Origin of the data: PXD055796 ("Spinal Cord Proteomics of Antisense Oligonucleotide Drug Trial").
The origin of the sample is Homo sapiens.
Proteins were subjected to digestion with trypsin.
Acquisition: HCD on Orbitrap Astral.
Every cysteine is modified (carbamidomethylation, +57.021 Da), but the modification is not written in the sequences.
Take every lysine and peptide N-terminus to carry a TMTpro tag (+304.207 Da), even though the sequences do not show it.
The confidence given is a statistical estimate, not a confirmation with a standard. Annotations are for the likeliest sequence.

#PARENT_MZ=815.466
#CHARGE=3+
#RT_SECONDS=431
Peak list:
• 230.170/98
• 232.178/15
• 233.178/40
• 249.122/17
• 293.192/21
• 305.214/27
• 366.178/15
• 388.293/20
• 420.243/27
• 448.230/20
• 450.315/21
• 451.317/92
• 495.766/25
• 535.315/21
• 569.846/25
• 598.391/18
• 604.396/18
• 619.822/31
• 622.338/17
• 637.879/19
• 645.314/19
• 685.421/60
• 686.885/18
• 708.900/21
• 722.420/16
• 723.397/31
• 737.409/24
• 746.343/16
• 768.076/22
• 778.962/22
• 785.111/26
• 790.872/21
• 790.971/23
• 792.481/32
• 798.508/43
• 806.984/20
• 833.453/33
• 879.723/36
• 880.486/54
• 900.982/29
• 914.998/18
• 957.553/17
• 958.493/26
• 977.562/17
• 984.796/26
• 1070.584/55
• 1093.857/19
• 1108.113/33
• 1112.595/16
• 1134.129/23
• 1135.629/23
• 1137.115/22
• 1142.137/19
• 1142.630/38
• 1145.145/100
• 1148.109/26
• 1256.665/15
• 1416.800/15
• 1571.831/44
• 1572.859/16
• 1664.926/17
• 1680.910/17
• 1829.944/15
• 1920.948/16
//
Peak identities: 451.317 is y1, 598.391 is y2, 685.421 is y3, 798.508 is y4, 1142.630 is y7, 535.315 is b2, 622.338 is b3, 723.397 is b4, 1416.800 is b7, 708.900 is b7^2, 880.486 is b10^2, 778.962 is y8-H2O^2, 1829.944 is b11-NH3, 914.998 is b11-H2O^2, 305.214 is tag ion
Ranked matches: {"TESTFKNTEISFK": 0.99}
Molecular formula: C92[13C]21H181N19[15N]6O33
Matched intensity: 27%
Cleavages seen: 9 of 12
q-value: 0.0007
Taxon: Homo sapiens
Measured neutral mass: 2443.376 Da
Order not fixed by the main ion series: T1-E2, F5-K6, T8-E9